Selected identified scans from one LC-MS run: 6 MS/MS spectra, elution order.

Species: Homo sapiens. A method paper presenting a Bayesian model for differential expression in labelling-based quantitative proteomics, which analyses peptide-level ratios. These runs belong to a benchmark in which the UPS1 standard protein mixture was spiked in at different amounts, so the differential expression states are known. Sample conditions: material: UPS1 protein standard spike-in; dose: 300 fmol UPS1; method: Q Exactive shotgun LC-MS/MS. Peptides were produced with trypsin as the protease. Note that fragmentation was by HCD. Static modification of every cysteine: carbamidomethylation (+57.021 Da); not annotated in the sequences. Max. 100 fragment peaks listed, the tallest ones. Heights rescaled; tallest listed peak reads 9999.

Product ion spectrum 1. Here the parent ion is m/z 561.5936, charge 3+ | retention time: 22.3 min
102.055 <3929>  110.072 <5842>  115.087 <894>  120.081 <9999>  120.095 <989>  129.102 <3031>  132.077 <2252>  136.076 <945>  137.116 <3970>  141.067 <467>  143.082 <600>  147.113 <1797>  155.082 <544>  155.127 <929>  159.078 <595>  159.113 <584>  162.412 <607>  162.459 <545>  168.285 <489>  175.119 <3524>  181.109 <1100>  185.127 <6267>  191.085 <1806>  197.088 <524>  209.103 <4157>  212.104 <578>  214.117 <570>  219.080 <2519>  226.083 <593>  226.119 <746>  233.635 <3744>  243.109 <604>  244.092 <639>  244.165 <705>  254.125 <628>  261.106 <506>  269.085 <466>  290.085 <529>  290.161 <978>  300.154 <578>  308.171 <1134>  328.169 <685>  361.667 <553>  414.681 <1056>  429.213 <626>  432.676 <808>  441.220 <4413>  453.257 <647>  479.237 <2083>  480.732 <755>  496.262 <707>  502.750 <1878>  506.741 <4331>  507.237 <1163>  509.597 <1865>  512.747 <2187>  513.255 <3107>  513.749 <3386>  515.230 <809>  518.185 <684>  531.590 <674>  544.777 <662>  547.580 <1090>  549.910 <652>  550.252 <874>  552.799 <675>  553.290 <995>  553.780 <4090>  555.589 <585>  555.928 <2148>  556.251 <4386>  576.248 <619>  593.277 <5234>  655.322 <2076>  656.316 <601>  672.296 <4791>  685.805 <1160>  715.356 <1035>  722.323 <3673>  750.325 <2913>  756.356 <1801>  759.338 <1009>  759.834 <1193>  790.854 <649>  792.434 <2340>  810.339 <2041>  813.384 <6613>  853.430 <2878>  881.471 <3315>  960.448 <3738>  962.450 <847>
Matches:
1) HAVGNNEFGTVDHER with an M+1 precursor (probable)
Peak identities:
- 175.119: y1
- 441.220: y3
- 556.251: y4
- 655.322: y5
- 756.356: y6
- 813.384: y7
- 960.448: y8
- 480.732: y8^2
- 209.103: b2
- 308.171: b3
- 479.237: b5
- 593.277: b6
- 722.323: b7
- 361.667: b7^2
- 290.161: b3-H2O
- 576.248: b6-NH3
- 181.109: a2
- 555.589: precursor-NH3^3
- 102.055: imm(E)
- 110.072: imm(H)
- 120.081: imm(F)
- 555.928: precursor-NH3^3+i

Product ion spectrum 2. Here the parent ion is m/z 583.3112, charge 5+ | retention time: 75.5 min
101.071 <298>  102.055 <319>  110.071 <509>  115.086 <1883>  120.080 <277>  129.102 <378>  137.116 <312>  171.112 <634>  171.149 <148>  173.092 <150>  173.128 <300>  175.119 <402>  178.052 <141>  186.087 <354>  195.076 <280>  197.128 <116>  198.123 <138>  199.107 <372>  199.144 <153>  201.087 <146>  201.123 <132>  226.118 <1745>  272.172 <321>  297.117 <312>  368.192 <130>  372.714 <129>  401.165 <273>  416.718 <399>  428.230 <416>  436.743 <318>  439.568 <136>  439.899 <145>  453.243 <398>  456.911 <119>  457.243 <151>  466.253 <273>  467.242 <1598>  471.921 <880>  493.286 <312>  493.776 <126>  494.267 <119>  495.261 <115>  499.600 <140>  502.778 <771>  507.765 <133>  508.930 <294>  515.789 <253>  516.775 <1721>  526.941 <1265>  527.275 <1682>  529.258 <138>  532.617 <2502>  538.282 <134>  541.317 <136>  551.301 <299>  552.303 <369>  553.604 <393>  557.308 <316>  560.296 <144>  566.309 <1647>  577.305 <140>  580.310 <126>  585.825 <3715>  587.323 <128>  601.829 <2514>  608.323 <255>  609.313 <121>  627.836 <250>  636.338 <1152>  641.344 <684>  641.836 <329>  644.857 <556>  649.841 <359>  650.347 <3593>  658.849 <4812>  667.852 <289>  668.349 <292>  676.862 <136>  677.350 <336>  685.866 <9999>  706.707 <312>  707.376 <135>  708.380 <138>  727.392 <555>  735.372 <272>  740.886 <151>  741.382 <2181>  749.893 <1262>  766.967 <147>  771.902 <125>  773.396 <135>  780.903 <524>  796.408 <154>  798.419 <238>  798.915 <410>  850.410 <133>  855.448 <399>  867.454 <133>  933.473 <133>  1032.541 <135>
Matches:
1) TPSDKPVAHVVANPQAEGQLQWLNRR with an M+1 precursor (probable)
Peak identities:
- 175.119: y1
- 372.714: y5^2
- 436.743: y6^2
- 493.286: y7^2
- 557.308: y8^2
- 585.825: y9^2
- 650.347: y10^2
- 685.866: y11^2
- 749.893: y12^2
- 798.419: y13^2
- 532.617: y13^3
- 855.448: y14^2
- 199.107: b2
- 401.165: b4
- 529.258: b5
- 796.408: b8
- 933.473: b9
- 467.242: b9^2
- 1032.541: b10
- 516.775: b10^2
- 566.309: b11^2
- 601.829: b12^2
- 658.849: b13^2
- 439.568: b13^3
- 707.376: b14^2
- 471.921: b14^3
- 538.282: b16^3
- 428.230: y3-NH3
- 541.317: y4-NH3
- 727.392: y5-NH3
- 577.305: y9-NH3^2
- 641.344: y10-H2O^2
- 641.836: y10-NH3^2
- 676.862: y11-H2O^2
- 677.350: y11-NH3^2
- 740.886: y12-H2O^2
- 741.382: y12-NH3^2
- 507.765: b10-H2O^2
- 649.841: b13-H2O^2
- 171.112: a2
- 171.149: internal VV-CO
- 173.092: internal AE-CO
- 186.087: internal AN
- 197.128: internal PV
- 198.123: internal PQ-CO
- 199.144: internal VV
- 201.087: internal AE
- 226.118: internal PQ
- 101.071: imm(Q)
- 102.055: imm(E)
- 110.071: imm(H)
- 439.899: b13^3+i
- 798.915: y13^2+i

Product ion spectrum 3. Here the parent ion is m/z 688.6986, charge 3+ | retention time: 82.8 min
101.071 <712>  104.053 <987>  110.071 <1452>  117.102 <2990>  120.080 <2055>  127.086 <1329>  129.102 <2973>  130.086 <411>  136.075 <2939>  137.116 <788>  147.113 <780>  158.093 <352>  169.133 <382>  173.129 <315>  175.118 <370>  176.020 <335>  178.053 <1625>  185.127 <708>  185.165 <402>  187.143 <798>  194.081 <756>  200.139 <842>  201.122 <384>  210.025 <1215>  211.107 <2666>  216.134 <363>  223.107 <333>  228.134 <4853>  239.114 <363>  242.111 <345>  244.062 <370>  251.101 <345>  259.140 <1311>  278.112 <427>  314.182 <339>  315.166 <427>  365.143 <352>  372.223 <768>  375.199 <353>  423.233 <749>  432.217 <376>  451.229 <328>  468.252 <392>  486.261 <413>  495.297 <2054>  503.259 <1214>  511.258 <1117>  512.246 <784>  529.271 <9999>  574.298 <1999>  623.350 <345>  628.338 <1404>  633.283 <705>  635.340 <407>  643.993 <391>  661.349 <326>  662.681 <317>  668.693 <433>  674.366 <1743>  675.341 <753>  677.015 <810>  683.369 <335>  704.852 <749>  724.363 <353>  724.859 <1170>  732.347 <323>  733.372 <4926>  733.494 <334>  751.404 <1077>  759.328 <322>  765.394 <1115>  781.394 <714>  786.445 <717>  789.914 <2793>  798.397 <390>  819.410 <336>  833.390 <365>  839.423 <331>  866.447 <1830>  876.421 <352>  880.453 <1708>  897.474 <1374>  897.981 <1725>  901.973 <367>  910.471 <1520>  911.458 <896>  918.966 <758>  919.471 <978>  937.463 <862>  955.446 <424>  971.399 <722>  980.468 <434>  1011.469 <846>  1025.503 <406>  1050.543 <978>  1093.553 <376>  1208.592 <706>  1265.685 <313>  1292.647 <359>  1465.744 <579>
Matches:
1) VQSK[Carbamyl]IGSLDNITHVPGGGNK (probable)
Peak identities:
- 147.113: y1
- 375.199: y4
- 432.217: y5
- 529.271: y6
- 628.338: y7
- 765.394: y8
- 866.447: y9
- 1208.592: y12
- 661.349: y13^2
- 704.852: y14^2
- 1465.744: y15
- 733.372: y15^2
- 789.914: y16^2
- 918.966: y18^2
- 228.134: b2
- 315.166: b3
- 486.261: b4
- 129.102: y1-H2O
- 130.086: y1-NH3
- 512.246: y6-NH3
- 724.363: y15-H2O^2
- 724.859: y15-NH3^2
- 781.394: y16-NH3^2
- 910.471: y18-NH3^2
- 211.107: b2-NH3
- 468.252: b4-H2O
- 200.139: a2
- 173.129: internal SL-CO
- 201.122: internal SL
- 239.114: internal TH
- 259.140: internal SK[Carbamyl]
- 372.223: internal SK[Carbamyl]I
- 101.071: imm(Q)
- 110.071: imm(H)
- 919.471: y18^2+i

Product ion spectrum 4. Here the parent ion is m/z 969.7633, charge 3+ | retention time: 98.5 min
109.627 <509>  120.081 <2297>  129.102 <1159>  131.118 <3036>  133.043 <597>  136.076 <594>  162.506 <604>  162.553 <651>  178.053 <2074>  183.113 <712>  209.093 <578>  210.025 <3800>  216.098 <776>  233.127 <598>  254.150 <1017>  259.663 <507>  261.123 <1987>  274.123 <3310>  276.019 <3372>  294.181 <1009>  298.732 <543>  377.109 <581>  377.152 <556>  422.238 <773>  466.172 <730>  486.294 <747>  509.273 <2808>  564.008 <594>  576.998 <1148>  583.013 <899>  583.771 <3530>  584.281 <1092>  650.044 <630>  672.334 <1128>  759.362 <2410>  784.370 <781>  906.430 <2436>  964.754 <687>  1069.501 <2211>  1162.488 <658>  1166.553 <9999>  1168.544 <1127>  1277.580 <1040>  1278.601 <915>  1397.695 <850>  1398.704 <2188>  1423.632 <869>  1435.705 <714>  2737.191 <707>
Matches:
1) LCAGTGENKCAFSSQEPYFSYSGAFK with an M+1 precursor (probable)
Peak identities:
- 294.181: y2
- 183.113: y3^2
- 422.238: y4
- 509.273: y5
- 672.334: y6
- 759.362: y7
- 906.430: y8
- 1069.501: y9
- 1166.553: y10
- 583.771: y10^2
- 1423.632: y12
- 274.123: b2
- 1162.488: b11
- 129.102: y1-H2O
- 1277.580: y11-H2O
- 216.098: internal SQ
- 233.127: internal PY-CO
- 261.123: internal PY
- 466.172: internal CAFS
- 120.081: imm(F)
- 133.043: imm(C(cam))
- 136.076: imm(Y)

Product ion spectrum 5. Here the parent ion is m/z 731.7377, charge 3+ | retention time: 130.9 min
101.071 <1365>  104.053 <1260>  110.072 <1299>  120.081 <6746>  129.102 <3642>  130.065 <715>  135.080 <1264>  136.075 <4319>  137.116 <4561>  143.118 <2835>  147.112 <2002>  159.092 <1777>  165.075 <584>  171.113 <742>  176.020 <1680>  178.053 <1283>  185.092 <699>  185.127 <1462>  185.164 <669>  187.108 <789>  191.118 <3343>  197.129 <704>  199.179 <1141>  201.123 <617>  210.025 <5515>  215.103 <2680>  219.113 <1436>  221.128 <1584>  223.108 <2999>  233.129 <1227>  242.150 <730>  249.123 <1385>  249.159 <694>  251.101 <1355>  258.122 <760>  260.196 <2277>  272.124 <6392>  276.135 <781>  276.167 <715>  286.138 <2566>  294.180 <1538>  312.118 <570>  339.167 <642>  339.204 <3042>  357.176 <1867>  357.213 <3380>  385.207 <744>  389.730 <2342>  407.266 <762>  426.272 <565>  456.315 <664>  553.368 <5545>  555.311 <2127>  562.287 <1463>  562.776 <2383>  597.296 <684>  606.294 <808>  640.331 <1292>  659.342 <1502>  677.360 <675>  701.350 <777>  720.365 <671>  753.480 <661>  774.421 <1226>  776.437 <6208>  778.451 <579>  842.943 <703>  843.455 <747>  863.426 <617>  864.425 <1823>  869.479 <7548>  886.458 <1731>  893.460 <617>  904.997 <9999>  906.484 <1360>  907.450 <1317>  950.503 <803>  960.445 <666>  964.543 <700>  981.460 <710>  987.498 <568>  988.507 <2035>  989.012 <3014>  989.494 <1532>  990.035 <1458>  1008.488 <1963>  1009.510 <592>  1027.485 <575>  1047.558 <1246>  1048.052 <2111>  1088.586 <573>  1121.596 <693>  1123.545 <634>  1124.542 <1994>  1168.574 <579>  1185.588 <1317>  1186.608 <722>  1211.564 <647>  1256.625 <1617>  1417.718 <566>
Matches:
1) VDGIAWSPETRLDSLPPVIK (confident)
Peak identities:
- 147.112: y1
- 260.196: y2
- 456.315: y4
- 553.368: y5
- 753.480: y7
- 776.437: y14^2
- 869.479: y15^2
- 904.997: y16^2
- 990.035: y18^2
- 1047.558: y19^2
- 215.103: b2
- 272.124: b3
- 385.207: b4
- 129.102: y1-H2O
- 187.108: a2
- 357.213: a4
- 242.150: internal GIA
- 286.138: internal DGI
- 294.180: internal PPV
- 357.176: internal DGIA
- 407.266: internal LPPV
- 159.092: imm(W)
- 1048.052: y19^2+i

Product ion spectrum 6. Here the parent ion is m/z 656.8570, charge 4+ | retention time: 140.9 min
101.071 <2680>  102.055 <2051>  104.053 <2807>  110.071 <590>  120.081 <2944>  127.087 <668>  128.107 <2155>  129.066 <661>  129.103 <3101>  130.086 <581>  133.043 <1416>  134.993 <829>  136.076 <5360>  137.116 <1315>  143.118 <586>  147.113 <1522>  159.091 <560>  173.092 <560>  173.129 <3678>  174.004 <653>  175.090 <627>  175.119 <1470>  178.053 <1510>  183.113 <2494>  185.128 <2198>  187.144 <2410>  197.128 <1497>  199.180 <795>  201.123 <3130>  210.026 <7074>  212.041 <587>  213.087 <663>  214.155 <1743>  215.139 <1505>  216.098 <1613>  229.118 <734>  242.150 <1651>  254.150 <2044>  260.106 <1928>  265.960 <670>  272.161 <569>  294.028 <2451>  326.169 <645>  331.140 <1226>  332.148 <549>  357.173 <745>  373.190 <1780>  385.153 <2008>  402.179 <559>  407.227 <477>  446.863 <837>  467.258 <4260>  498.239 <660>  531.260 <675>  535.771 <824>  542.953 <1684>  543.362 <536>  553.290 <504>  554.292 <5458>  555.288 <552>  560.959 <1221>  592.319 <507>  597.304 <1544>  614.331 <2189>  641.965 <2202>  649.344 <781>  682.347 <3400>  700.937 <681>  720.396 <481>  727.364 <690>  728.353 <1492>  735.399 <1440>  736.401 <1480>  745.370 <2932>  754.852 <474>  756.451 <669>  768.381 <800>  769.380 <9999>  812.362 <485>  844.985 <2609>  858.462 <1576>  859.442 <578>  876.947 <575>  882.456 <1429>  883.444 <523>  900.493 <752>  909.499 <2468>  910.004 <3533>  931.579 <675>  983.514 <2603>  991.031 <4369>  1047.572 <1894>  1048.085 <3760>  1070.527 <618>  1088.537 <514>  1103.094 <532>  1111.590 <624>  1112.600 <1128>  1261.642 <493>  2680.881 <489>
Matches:
1) VTAMQLYECQLIDKTTLDKLLK (confident)
Peak identities:
- 147.113: y1
- 187.144: y3^2
- 931.579: y8
- 700.937: y12^2
- 844.985: y14^2
- 909.499: y15^2
- 991.031: y16^2
- 1047.572: y17^2
- 1111.590: y18^2
- 201.123: b2
- 272.161: b3
- 531.260: b5
- 129.103: y1-H2O
- 130.086: y1-NH3
- 756.451: y13-NH3^2
- 900.493: y15-H2O^2
- 1103.094: y18-NH3^2
- 183.113: b2-H2O
- 254.150: b3-H2O
- 173.129: a2
- 373.190: internal MQL
- 402.179: internal CQL
- 101.071: imm(Q)
- 102.055: imm(E)
- 104.053: imm(M)
- 133.043: imm(C(cam))
- 136.076: imm(Y)
- 910.004: y15^2+i